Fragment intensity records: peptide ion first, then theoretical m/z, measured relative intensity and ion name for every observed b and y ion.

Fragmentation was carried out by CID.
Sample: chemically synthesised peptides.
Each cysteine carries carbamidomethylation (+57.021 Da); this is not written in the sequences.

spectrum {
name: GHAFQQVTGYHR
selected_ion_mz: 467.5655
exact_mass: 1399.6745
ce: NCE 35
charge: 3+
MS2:
156.593=1 <y2++>
175.119=9 <y1>
195.088=13 <b2>
238.124=2 <y3++>
266.125=9 <b3>
271.130=10 <b5++>
312.178=11 <y2>
317.159=28 <y5++>
335.159=19 <b6++>
366.693=10 <y6++>
384.693=19 <b7++>
413.193=8 <b4>
430.722=8 <y7++>
435.217=31 <b8++>
475.241=10 <y3>
494.752=3 <y8++>
532.263=46 <y4>
541.252=11 <b5>
545.259=5 <b10++>
568.286=14 <y9++>
603.804=29 <y10++>
613.789=5 <b11++>
633.310=100 <y5>
669.310=27 <b6>
672.334=3 <y11++>
732.379=13 <y6>
768.379=10 <b7>
860.437=1 <y7>
869.426=1 <b8>
}

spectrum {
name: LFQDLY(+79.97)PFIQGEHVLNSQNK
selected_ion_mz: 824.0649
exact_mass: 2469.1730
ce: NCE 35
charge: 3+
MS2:
261.156=3 <y2>
389.214=5 <y3>
470.254=2 <y8++>
476.246=2 <y4>
504.245=7 <b4>
563.286=4 <y10++>
590.289=2 <y5>
617.329=6 <b5>
627.315=5 <y11++>
683.857=15 <y12++>
703.373=4 <y6>
757.392=4 <y13++>
802.442=14 <y7>
805.918=100 <y14++>
860.359=10 <b6>
884.411=1 <b14++>
927.433=65 <y15++>
939.501=2 <y8>
957.412=2 <b7>
983.975=38 <y16++>
1041.490=90 <y17++>
1068.543=1 <y9>
1104.480=3 <b8>
1105.520=7 <y18++>
1125.565=3 <y10>
1162.541=2 <b19++>
1179.052=2 <y19++>
1217.564=3 <b9>
1253.623=1 <y11>
1345.623=1 <b10>
}

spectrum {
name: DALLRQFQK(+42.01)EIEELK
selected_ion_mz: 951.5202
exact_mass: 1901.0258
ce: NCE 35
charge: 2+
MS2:
300.155=8 <b3>
389.239=11 <y3>
413.239=5 <b4>
422.737=3 <b7++>
486.767=1 <b8++>
518.282=12 <y4>
529.790=1 <y8++>
569.341=10 <b5>
571.819=11 <b9++>
631.366=10 <y5>
636.341=45 <b10++>
692.883=18 <b11++>
697.399=8 <b6>
745.404=2 <y11++>
757.404=20 <b12++>
760.409=10 <y6>
801.946=3 <y12++>
821.925=25 <b13++>
844.468=28 <b7>
858.488=9 <y13++>
878.467=16 <b14++>
894.007=100 <y14++>
930.514=14 <y7>
972.526=36 <b8>
1058.573=4 <y8>
1142.632=30 <b9>
1205.641=4 <y9>
1271.674=48 <b10>
1333.700=14 <y10>
1384.758=37 <b11>
1489.801=2 <y11>
1513.801=22 <b12>
1602.885=2 <y12>
1642.844=31 <b13>
1755.928=16 <b14>
}

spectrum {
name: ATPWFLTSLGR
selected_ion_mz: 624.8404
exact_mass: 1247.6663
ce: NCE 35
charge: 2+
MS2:
345.224=1 <y3>
432.257=3 <y4>
533.304=3 <y5>
538.798=100 <y9++>
603.293=3 <b5>
646.388=3 <y6>
716.377=2 <b6>
793.457=3 <y7>
817.424=2 <b7>
1017.540=1 <b9>
1076.589=4 <y9>
}